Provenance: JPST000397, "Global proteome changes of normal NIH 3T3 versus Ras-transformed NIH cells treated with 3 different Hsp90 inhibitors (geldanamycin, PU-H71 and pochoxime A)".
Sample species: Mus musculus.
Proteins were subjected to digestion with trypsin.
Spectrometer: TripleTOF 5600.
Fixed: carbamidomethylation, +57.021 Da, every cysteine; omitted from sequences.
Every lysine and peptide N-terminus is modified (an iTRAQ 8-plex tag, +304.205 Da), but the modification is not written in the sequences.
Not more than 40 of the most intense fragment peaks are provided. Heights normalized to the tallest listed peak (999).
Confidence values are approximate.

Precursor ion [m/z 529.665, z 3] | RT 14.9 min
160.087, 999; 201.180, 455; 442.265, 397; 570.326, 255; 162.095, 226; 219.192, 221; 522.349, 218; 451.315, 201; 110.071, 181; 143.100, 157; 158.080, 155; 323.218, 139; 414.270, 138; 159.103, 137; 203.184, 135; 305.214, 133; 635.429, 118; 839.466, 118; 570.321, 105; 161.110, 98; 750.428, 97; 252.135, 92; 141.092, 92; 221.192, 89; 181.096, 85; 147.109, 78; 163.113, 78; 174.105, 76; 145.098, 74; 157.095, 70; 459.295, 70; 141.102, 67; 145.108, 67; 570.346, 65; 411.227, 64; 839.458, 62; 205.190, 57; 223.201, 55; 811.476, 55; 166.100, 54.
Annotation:
  110.071 immonium H
  411.227 b5-18^2
  414.270 a1
  442.265 b1
  451.315 y1
  522.349 y2
  570.326 b2
  635.429 y3
  750.428 b4-18
  839.466 b5
Matches: {"HQPTAIIAK": 0.99}
Modified residues: only the fixed ones; Formula: C58[13C]14H123N19[15N]2O18; Calculated mass: 1585.9765 Da; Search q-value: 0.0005; Neutral mass: 1585.973 Da